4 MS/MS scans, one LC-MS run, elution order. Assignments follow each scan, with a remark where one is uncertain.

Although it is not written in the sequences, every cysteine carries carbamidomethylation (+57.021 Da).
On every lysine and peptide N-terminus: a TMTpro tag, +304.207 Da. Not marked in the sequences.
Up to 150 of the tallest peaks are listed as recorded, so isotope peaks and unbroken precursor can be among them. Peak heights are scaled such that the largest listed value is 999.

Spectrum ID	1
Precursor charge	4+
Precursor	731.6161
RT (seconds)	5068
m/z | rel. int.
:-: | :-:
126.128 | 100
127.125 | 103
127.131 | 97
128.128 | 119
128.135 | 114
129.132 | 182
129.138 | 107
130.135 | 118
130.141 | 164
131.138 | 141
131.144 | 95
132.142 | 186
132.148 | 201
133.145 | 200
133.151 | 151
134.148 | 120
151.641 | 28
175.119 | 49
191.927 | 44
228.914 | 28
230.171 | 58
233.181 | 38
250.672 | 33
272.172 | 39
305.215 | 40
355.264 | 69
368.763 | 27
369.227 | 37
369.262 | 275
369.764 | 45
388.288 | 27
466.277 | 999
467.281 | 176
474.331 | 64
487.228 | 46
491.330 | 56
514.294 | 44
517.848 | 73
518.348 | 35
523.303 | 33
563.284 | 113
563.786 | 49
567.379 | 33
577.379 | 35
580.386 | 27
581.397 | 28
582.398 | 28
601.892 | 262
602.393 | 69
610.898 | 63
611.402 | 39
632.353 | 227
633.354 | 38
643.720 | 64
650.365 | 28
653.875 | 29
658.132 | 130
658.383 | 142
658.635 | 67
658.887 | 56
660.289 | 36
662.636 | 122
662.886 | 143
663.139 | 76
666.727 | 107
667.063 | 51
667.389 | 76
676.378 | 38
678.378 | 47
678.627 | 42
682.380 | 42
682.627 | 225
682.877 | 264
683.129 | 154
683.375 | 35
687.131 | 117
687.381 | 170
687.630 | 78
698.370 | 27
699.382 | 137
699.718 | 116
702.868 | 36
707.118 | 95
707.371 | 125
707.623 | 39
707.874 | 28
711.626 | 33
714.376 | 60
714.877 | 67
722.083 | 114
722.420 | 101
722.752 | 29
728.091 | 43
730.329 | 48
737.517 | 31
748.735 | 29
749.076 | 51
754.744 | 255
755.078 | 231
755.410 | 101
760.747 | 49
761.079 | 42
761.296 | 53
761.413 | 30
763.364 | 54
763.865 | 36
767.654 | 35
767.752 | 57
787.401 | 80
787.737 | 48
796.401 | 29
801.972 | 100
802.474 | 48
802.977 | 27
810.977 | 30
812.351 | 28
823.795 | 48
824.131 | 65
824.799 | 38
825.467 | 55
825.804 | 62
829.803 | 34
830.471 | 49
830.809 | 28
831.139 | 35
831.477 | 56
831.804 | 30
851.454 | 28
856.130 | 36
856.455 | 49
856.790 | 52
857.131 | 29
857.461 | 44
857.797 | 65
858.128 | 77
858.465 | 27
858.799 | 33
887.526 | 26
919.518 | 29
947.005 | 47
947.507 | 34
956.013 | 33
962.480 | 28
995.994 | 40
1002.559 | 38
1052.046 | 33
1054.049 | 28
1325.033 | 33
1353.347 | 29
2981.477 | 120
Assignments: 466.28 -> y4, 369.26 -> b1^2, 601.89 -> b6-98^2, 632.35 -> y6-98, 132.15 -> reporter, 133.15 -> reporter, 132.14 -> reporter, 129.13 -> reporter, 467.28 -> y4 isotope, 130.14 -> reporter, 133.15 -> reporter, 131.14 -> reporter, 707.37 -> parent-98^4 isotope, 134.15 -> reporter, 128.13 -> reporter, 130.14 -> reporter, 128.14 -> reporter, 563.28 -> y10-98^2, 129.14 -> reporter, 127.13 -> reporter, 801.97 -> b10-98^2, 126.13 -> reporter, 127.13 -> reporter, 131.14 -> reporter, 707.12 -> parent-98^4, 517.85 -> b4^2, 602.39 -> b6-98^2 isotope, 474.33 -> b3^2, 763.36 -> y14-98^2, 175.12 -> y1, 563.79 -> y10-98^2 isotope, 802.47 -> b10-98^2 isotope, 369.76 -> b1^2 isotope, 305.22 -> cleaved tag, 272.17 -> y2, 707.62 -> parent-98^4 2nd isotope, 633.35 -> y6-98 isotope, 676.38 -> b13^3, 369.23 -> y3, 763.87 -> y14-98^2 isotope, 518.35 -> b4^2 isotope, 567.38 -> b5^2, 737.52 -> b1, 707.87 -> parent-98^4 3rd isotope, 812.35 -> y14^2, 802.98 -> b10-98^2 2nd isotope
Candidates:
1. KPLSVS(ph)PSTDGLRS(ph)PS(ph)PPPR (high)
Modifications: phosphorylation on S6, phosphorylation on S14 and phosphorylation on S16
Calculated monoisotopic mass: 2922.4304 Da

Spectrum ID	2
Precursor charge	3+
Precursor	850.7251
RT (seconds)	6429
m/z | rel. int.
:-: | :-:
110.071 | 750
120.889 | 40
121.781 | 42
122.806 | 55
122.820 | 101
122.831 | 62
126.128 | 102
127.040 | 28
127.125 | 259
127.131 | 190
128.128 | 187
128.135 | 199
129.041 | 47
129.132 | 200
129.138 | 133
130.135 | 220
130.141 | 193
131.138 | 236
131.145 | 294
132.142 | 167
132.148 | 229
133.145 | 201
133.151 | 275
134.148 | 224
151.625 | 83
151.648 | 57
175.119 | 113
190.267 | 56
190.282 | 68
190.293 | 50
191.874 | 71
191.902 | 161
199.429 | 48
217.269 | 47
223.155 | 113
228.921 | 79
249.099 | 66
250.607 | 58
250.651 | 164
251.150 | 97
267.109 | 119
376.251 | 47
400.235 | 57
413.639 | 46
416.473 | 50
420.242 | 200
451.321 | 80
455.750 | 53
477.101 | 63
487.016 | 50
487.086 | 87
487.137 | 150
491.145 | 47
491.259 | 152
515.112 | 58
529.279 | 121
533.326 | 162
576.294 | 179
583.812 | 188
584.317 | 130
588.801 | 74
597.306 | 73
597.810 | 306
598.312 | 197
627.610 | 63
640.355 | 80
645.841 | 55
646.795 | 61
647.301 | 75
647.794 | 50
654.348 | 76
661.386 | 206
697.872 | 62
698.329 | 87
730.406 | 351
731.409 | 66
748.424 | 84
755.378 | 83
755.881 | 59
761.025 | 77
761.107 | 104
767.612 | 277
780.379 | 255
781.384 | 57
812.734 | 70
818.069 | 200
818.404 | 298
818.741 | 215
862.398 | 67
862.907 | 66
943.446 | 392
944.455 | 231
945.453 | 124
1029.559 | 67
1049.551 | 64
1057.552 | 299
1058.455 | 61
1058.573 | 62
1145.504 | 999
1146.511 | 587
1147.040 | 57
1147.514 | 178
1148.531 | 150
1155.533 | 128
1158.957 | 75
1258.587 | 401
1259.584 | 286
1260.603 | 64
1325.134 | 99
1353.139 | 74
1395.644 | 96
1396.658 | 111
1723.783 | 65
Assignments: 1145.50 -> y11, 110.07 -> H immonium, 1146.51 -> y11 isotope, 1258.59 -> y12, 943.45 -> y9, 730.41 -> b4-98, 597.81 -> b8-98^2, 1057.55 -> b7-98, 818.40 -> parent-98^3 isotope, 131.15 -> reporter, 1259.58 -> y12 isotope, 133.15 -> reporter, 127.13 -> reporter, 780.38 -> y8, 131.14 -> reporter, 944.46 -> y9 isotope, 132.15 -> reporter, 134.15 -> reporter, 130.14 -> reporter, 818.74 -> parent-98^3 2nd isotope, 661.39 -> b3, 133.15 -> reporter, 420.24 -> b1, 129.13 -> reporter, 818.07 -> parent-98^3, 128.14 -> reporter, 598.31 -> b8-98^2 isotope, 130.14 -> reporter, 127.13 -> reporter, 128.13 -> reporter, 576.29 -> y6, 1147.51 -> y11 2nd isotope, 132.14 -> reporter, 533.33 -> b2, 129.14 -> reporter, 1155.53 -> b7, 945.45 -> y9 2nd isotope, 267.11 -> internal EH, 223.16 -> internal HI-28, 175.12 -> y1, 1396.66 -> y13 isotope, 126.13 -> reporter, 251.15 -> internal HI, 1395.64 -> y13, 698.33 -> y13^2, 755.38 -> b11-98^2, 654.35 -> b9-98^2, 647.30 -> b8^2 isotope, 731.41 -> b4-98 isotope, 249.10 -> internal EH-18, 697.87 -> b10-98^2, 646.80 -> b8^2, 755.88 -> b11-98^2 isotope, 781.38 -> y8 isotope
Candidates:
1. DLQS(ph)PTEHISDYGFGGVMGR (moderate)
2. DLQSPT(ph)EHISDYGFGGVMGR (very low)

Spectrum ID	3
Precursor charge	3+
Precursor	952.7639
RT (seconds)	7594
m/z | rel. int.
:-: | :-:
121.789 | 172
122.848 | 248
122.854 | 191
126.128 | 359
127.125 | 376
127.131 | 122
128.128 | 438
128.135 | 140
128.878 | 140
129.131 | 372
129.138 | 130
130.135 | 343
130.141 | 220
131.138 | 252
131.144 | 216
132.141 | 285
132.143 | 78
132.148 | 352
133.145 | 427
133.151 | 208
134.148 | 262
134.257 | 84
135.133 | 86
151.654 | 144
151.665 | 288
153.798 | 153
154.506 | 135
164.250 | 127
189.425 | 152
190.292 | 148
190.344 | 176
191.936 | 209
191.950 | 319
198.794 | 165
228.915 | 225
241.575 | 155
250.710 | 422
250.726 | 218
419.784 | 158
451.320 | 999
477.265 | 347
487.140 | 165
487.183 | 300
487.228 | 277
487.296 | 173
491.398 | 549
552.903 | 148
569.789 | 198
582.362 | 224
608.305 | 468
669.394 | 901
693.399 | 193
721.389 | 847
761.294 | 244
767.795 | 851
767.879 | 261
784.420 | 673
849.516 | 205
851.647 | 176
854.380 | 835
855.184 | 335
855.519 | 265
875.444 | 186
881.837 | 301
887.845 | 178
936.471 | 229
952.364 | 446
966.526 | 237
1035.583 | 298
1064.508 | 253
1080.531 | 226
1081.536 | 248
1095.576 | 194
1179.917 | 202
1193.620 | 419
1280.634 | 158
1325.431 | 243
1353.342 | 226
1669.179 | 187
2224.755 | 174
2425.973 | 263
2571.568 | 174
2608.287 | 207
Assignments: 451.32 -> y1, 669.39 -> y3, 721.39 -> b4, 784.42 -> y4, 608.31 -> b3, 128.13 -> reporter, 133.15 -> reporter, 1193.62 -> b9, 127.13 -> reporter, 129.13 -> reporter, 126.13 -> reporter, 132.15 -> reporter, 477.27 -> b2, 130.14 -> reporter, 132.14 -> reporter, 134.15 -> reporter, 1064.51 -> y6, 131.14 -> reporter, 1081.54 -> b8 isotope, 966.53 -> y6-98, 936.47 -> b6, 1080.53 -> b8, 582.36 -> y2, 130.14 -> reporter, 131.14 -> reporter, 133.15 -> reporter, 1095.58 -> y7-98, 128.14 -> reporter, 129.14 -> reporter, 127.13 -> reporter, 132.14 -> reporter
Candidates:
1. GDMISQSGLSNS(ph)TES(ph)LDSMK via the M+1 peak (low)
2. GDMISQSGLSNST(ph)ES(ph)LDSMK via the M+1 peak (very low)
3. GDMISQSGLS(ph)NSTES(ph)LDSMK via the M+1 peak (very low)
4. GDMISQSGLSN(deam)S(ph)TES(ph)LDSMK (very low)

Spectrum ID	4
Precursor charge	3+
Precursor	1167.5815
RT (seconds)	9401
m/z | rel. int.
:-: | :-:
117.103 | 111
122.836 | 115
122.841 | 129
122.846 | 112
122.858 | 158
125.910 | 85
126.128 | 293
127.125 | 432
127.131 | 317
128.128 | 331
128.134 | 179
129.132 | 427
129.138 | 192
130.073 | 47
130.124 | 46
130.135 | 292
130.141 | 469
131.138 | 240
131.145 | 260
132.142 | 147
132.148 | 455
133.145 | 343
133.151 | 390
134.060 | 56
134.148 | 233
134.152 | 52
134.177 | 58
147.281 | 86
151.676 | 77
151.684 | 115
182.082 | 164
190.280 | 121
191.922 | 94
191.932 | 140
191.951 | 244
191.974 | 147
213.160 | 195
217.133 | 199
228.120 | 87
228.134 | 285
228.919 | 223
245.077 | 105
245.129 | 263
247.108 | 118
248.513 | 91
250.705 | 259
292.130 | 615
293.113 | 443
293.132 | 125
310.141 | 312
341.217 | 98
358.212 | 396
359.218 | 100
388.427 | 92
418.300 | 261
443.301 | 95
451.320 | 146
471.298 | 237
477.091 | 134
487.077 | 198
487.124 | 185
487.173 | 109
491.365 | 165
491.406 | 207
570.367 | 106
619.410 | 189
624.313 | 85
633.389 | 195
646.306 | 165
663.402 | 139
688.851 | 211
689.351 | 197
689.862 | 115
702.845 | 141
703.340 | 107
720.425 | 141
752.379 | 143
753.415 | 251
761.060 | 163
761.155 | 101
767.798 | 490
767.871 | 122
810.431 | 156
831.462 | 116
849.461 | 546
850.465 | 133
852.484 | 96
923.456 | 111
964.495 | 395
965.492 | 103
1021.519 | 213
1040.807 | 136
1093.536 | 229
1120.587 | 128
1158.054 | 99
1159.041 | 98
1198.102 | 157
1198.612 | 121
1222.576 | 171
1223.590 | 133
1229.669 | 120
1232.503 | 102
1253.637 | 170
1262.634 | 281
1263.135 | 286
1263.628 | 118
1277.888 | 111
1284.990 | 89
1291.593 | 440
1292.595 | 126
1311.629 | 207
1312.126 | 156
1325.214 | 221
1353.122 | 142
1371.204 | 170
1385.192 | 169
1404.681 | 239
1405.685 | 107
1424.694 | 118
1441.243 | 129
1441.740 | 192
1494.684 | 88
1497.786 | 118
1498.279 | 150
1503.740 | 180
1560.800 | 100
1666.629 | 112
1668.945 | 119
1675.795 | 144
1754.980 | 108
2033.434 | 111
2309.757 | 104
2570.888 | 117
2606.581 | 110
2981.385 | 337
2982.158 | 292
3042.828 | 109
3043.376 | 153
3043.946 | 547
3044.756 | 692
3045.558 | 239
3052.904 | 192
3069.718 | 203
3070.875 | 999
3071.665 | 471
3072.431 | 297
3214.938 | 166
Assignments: 292.13 -> y2-18, 849.46 -> b5, 130.14 -> reporter, 132.15 -> reporter, 293.11 -> y2-17, 1291.59 -> b9-98, 127.13 -> reporter, 129.13 -> reporter, 358.21 -> internal PFL, 964.50 -> b6, 133.15 -> reporter, 133.15 -> reporter, 128.13 -> reporter, 127.13 -> reporter, 310.14 -> y2, 126.13 -> reporter, 130.14 -> reporter, 1263.14 -> b18-98^2 isotope, 1262.63 -> b18-98^2, 418.30 -> b1, 131.15 -> reporter, 131.14 -> reporter, 1404.68 -> b10-98, 471.30 -> internal PFLL, 134.15 -> reporter, 1093.54 -> b7, 1311.63 -> b18^2, 633.39 -> b3, 129.14 -> reporter, 1441.74 -> b21-98^2 isotope, 1503.74 -> b11-98, 128.13 -> reporter, 1222.58 -> b8, 182.08 -> y1, 1198.10 -> b17-98^2, 1312.13 -> b18^2 isotope, 1498.28 -> b22-98^2 isotope, 132.14 -> reporter, 1675.80 -> b13-98, 720.43 -> b4, 663.40 -> internal ETK, 850.47 -> b5 isotope, 1441.24 -> b21-98^2, 1292.60 -> b9-98 isotope, 293.13 -> y2-18 isotope, 1198.61 -> b17-98^2 isotope, 1497.79 -> b22-98^2, 1263.63 -> b18-98^2 2nd isotope, 1424.69 -> b20-18^2, 831.46 -> b5-18, 1405.69 -> b10-98 isotope, 570.37 -> internal PFLLV, 965.49 -> b6 isotope, 359.22 -> internal PFL isotope, 341.22 -> internal LVQ, 134.15 -> reporter
Candidates:
1. ISQSEDEES(ph)IVGDGETKEPFLLVQY (very high)
Modifications: phosphorylation on S9
Calculated monoisotopic mass: 3499.7144 Da
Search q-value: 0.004
Peptide ends: one end was not made by the enzyme

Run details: Sample from Mus musculus. Whole brains snap-frozen, trypsin-digested, fractionated by solid-phase extraction; phosphopeptides enriched by site-specific antibody immunoaffinity (protein A beads); LC-MS/MS on Orbitrap Fusion. The sample: material: whole brain; time: postnatal day 21; extract: phosphopeptide immunoaffinity enrichment. Digestion enzyme: trypsin. The instrument in this experiment was Orbitrap Fusion; ions were fragmented by HCD.